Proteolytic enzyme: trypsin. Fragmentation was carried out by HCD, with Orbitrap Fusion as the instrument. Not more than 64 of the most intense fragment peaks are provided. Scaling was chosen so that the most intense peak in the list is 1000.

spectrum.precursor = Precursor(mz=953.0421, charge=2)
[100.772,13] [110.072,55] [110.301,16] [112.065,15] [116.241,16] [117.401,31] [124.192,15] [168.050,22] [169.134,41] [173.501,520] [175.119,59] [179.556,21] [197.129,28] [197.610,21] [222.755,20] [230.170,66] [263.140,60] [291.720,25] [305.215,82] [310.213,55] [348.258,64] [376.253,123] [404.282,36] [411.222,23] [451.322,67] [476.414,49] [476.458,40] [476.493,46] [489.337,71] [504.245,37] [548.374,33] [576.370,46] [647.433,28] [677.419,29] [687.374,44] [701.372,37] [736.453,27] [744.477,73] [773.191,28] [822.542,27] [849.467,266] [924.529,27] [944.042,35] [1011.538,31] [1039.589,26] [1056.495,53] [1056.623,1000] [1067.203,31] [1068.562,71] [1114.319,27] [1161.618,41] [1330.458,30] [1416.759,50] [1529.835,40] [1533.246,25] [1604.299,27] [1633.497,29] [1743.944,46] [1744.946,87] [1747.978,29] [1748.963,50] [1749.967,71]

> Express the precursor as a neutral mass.
1904.070 Da, found by subtracting 1.00728 from the m/z and multiplying the difference by 2.

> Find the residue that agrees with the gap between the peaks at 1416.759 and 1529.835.
That is a gap of 113.076, so it matches leucine or isoleucine (L/I) (residue mass 113.084).

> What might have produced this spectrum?
- [+304.2071]-ALSTGDPSQPVLLFR	very high

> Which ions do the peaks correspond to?
175.119 y1, 647.433 y5, 744.477 y6, 1056.623 y9, 1416.759 y13, 1529.835 y14, 376.253 b1, 489.337 b2, 576.370 b3, 677.419 b4, 849.467 b6, 1161.618 b9, 1039.589 y9-NH3, 348.258 a1, 548.374 a3, 944.042 parent-H2O^2+, 169.134 internal PV-CO, 197.129 internal PV, 310.213 internal PVL, 305.215 cleaved tag

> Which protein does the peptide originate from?
Inosine triphosphate pyrophosphatase (Itpa, Q9D892), residues 119 to 133.

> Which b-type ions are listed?
b1, b2, b3, b4, b6 and b9.

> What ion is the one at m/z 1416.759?
m/z 1416.759 is labelled y13, which refers to the last 13 residues (STGDPSQPVLLFR), charge 1+.